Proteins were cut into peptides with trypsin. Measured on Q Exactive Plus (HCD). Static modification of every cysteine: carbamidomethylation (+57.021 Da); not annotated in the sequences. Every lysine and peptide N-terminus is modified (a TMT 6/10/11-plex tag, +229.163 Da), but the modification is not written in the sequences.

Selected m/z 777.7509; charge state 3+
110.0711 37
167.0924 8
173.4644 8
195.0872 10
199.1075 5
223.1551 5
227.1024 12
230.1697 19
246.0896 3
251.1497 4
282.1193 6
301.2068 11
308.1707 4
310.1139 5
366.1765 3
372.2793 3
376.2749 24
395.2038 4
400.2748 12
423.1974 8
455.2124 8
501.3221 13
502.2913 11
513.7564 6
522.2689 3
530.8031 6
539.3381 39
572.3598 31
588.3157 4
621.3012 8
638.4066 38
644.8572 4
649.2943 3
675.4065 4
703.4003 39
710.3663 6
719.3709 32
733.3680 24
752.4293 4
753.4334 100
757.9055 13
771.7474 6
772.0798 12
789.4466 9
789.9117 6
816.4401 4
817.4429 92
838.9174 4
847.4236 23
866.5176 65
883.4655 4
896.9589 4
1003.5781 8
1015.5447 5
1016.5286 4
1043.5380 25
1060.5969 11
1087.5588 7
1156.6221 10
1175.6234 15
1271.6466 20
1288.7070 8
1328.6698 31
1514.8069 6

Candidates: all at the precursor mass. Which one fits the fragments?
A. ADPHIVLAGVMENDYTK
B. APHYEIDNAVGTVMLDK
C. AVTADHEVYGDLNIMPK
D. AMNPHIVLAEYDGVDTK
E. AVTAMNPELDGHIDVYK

It's E: AVTAMNPELDGHIDVYK.

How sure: 99%
Assignments: 110.0711 (imm H), 167.0924 (int. GH-CO), 195.0872 (int. GH), 199.1075 (int. PE-CO), 223.1551 (int. HI-CO), 227.1024 (int. PE), 230.1697 (cleaved tag), 246.0896 (int. MN), 251.1497 (int. HI), 301.2068 (b(1)), 308.1707 (int. GHI), 310.1139 (int. DGH), 366.1765 (int. HID), 372.2793 (a(2)), 376.2749 (y(1)), 400.2748 (b(2)), 423.1974 (int. LDGH), 455.2124 (int. PELD), 501.3221 (b(3)), 502.2913 (y(6)++), 530.8031 (y(7)++), 539.3381 (y(2)), 572.3598 (b(4)), 588.3157 (y(8)++), 638.4066 (y(3)), 644.8572 (y(9)++), 649.2943 (int. PELDGH), 675.4065 (a(5)), 703.4003 (b(5)), 733.3680 (b(12)++), 753.4334 (y(4)), 757.9055 (y(11)++), 771.7474 (prec-H2O+++), 772.0798 (prec-NH3+++), 789.4466 (a(6)), 789.9117 (b(13)++), 817.4429 (b(6)), 838.9174 (b(14)-NH3++), 847.4236 (b(14)++), 866.5176 (y(5)), 896.9589 (b(15)++), 1003.5781 (y(6)), 1015.5447 (a(8)), 1043.5380 (b(8)), 1060.5969 (y(7)), 1156.6221 (b(9)), 1175.6234 (y(8)), 1271.6466 (b(10)), 1288.7070 (y(9)), 1328.6698 (b(11)), 1514.8069 (y(11))